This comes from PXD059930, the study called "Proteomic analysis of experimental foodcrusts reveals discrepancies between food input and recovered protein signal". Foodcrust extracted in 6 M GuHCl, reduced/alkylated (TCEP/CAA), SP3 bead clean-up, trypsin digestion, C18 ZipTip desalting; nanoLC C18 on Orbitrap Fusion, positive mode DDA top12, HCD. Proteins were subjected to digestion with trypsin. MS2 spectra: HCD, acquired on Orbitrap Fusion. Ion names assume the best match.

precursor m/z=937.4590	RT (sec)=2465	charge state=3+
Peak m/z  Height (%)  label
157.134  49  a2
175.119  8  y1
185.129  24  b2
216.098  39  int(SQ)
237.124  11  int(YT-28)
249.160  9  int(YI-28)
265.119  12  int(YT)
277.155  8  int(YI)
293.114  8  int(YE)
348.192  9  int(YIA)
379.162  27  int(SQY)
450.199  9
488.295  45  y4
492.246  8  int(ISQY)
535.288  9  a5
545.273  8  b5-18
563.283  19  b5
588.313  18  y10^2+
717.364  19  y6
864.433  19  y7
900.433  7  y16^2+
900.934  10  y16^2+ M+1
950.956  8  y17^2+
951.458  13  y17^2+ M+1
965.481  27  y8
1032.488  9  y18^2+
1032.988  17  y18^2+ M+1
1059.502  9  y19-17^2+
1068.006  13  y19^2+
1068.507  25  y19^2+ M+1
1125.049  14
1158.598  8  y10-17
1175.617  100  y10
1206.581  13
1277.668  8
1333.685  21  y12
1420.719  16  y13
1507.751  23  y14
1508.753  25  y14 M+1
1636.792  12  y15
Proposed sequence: AISQYIAYTYESSGTPLTFNDGKQR - 0.99
Modified residues: none
Molecular formula: C125H188N32O42
Theoretical neutral mass: 2809.3559 Da
Cleavages seen: 16 of 24
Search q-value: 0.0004
Taxon: Beta vulgaris
Measured neutral mass: 2809.355 Da